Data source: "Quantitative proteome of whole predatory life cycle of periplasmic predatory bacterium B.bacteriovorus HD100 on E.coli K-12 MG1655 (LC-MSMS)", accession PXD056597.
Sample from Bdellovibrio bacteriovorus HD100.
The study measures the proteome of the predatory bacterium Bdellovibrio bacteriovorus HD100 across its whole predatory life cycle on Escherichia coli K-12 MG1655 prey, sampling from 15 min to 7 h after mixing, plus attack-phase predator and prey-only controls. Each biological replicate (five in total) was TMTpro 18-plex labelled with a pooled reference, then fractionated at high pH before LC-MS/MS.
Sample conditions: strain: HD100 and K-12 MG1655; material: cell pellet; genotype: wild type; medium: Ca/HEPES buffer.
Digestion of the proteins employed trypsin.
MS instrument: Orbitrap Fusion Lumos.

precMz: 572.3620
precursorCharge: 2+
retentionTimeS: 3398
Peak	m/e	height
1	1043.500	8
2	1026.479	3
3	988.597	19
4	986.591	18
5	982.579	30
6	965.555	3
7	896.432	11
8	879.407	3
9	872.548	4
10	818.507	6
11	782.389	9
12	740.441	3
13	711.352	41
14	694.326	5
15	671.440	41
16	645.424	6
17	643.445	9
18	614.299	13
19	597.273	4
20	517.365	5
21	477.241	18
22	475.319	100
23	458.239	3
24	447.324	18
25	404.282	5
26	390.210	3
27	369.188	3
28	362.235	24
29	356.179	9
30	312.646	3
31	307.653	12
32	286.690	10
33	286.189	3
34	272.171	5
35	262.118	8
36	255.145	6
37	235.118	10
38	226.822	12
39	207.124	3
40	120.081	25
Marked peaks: 255.145: y2-NH3; 272.171: y2; 369.188: y3-NH3; 404.282: b1; 517.365: b2; 645.424: b3; 740.441: y6; 872.548: b5
Suggested sequence: [TMTpro]-VIQLNPR (good)
Theoretical neutral mass: 1142.7096 Da
Error: -0.2 ppm
Intensity explained: 7%
Bonds covered: 4 of 6
Source protein: SigmaB regulation protein RsbU (B9G79_15580, A0A1Z3NBN1)
Position in protein: 212-218
Taxon: Bdellovibrio bacteriovorus
Measured neutral mass: 1142.709 Da
Stretches of unproven order: L4-N5, P6-R7
Probably mixed in: [TMTpro]-GIPVFNAPHSNTR (3+, m/z 571.98): 390.210: y3; 475.319: b2; 477.241: y4; 614.299: y5; 671.440: b4; 711.352: y6; 782.389: y7; 818.507: b5; 896.432: y8; 1043.500: y9